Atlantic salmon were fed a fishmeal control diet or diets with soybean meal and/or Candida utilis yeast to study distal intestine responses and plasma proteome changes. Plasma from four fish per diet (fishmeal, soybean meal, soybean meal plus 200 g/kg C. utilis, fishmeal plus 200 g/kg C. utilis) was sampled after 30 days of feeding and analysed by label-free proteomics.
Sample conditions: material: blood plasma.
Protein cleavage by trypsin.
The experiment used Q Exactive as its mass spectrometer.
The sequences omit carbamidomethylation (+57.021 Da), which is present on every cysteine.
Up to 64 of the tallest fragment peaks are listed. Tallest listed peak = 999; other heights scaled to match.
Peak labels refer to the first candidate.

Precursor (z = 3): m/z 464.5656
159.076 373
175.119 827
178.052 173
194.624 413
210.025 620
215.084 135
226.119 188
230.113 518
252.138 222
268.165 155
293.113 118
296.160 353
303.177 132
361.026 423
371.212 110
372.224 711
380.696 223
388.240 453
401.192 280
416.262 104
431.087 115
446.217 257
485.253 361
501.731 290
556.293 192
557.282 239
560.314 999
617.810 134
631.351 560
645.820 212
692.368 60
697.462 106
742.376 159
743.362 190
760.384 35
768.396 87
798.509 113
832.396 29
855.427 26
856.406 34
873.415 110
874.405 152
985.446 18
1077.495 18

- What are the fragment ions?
  y1 at 175.119; y3 at 388.240; y3^2 at 194.624; y4^2 at 252.138; y6 at 760.384; y6^2 at 380.696; y7^2 at 446.217; y11^2 at 645.820; b2 at 159.076; y3-NH3 at 371.212; y4-H2O at 485.253; y5-NH3 at 557.282; y6-NH3 at 743.362; y7-NH3 at 874.405; y8-NH3^2 at 501.731

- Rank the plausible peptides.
  * TGLTQMWAN(+0.98)GRR - 99%